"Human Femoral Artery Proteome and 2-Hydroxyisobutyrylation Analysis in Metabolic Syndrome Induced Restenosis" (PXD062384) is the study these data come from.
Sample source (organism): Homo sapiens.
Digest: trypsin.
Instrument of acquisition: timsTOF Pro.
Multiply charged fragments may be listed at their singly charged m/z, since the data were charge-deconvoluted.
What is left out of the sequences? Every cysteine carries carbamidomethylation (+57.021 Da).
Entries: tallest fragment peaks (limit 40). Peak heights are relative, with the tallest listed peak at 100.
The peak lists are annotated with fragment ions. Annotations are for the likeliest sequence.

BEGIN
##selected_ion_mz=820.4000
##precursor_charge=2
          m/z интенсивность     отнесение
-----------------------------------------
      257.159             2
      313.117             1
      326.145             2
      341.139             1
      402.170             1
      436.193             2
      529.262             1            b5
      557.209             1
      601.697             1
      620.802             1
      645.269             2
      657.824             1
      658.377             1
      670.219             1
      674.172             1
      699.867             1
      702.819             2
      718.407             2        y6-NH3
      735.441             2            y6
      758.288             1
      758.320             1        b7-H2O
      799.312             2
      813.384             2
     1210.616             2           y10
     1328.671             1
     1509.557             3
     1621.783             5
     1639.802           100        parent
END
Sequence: VTNDVCSEPLRGHR (confidence 60%)
Observed mass: 1638.785 Da